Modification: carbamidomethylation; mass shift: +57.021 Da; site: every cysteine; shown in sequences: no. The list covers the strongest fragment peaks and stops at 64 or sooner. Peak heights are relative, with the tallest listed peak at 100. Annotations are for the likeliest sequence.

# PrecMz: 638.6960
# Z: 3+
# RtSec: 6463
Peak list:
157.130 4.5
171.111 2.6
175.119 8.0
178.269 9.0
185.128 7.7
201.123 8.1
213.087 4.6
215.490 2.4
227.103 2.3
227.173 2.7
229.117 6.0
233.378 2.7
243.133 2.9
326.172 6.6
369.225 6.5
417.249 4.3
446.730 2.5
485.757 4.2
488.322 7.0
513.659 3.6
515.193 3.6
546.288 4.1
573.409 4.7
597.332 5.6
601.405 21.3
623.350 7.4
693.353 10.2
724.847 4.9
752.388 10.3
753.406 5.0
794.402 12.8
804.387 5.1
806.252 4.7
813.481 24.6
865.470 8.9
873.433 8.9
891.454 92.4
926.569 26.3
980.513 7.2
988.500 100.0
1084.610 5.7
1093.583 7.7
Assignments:
- y1 +R, 175.12
- y4 +ELE, 546.29
- y5 +F, 693.35
- y6 +T, 794.40
- y7 +P, 891.45
- y8 +P, 988.50
- b4, 488.32
- b5 +L, 601.41
- b7 +PD, 813.48
- b8 +L, 926.57
- y8-H2O^2+, 485.76
- a5, 573.41
- int(DL-CO), 201.12
- int(PD), 213.09
- int(LL), 227.17
- int(DL), 229.12
- int(EL), 243.13
- int(LPD), 326.17
Top hit: KFVLLPDLPPTFELER
Estimated confidence: near certain
PTMs: none
Precursor mass error: -0.0 ppm
Bond coverage: 9 of 15
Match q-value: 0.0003
Protein: Cytochrome c oxidase subunit 4 (g.12191, A0A1B6GJI5)
Neutral mass: 1913.066 Da

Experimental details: Spermatostyles microdissected from seminal vesicles, sperm removed, solubilised in Laemmli buffer, separated by SDS-PAGE into 4 slices, in-gel trypsin digestion; nanoLC C18 90 min gradient on Orbitrap Fusion Lumos, data-dependent top-20 CID MS/MS. The sample: organism: Cuerna striata; material: spermatostyles (pooled from several males); extract: SDS-PAGE gel slice, in-gel tryptic digest; fraction: gel slice 3. enzyme=trypsin. Tandem mass spectra were obtained on Orbitrap Fusion Lumos.